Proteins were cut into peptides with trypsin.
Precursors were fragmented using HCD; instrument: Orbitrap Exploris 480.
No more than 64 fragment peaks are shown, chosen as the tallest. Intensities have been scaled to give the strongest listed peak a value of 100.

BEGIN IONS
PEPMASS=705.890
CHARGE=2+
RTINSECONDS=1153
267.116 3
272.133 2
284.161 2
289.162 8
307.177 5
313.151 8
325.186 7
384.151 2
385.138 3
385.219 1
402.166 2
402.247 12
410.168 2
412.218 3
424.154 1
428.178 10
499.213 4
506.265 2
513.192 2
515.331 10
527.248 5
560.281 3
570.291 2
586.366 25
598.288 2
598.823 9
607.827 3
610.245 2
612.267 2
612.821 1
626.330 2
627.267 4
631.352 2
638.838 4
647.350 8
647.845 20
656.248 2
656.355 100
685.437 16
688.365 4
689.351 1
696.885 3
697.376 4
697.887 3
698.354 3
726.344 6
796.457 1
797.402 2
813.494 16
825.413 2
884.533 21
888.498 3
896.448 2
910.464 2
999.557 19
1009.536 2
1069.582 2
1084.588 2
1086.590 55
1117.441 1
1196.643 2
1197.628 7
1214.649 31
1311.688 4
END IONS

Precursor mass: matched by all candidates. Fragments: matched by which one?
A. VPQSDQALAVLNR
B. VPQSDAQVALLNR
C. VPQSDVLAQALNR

(B)
b and y ion matches: 16 for A, 21 for B and 13 for C.

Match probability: 0.99
Annotation: y2 at 289.162, y3 at 402.247, y4 at 515.331, y5 at 586.366, y6 at 685.437, y7 at 813.494, y8 at 884.533, y9 at 999.557, y10 at 1086.590, y11 at 1214.649, y11++ at 607.827, y12 at 1311.688, y12++ at 656.355, b3 at 325.186, b4 at 412.218, b5 at 527.248, b6 at 598.288, b7 at 726.344, b8 at 825.413, b9 at 896.448, b10 at 1009.536, y2-NH3 at 272.133, y3-NH3 at 385.219, y11-H2O at 1196.643, y11-NH3 at 1197.628, y11-H2O++ at 598.823, y12-H2O++ at 647.350, y12-NH3++ at 647.845, b3-H2O at 307.177, a6 at 570.291, precursor-H2O++ at 696.885, precursor-NH3++ at 697.376, internal-PQS at 313.151, internal-PQSD at 428.178, internal-PQSDA at 499.213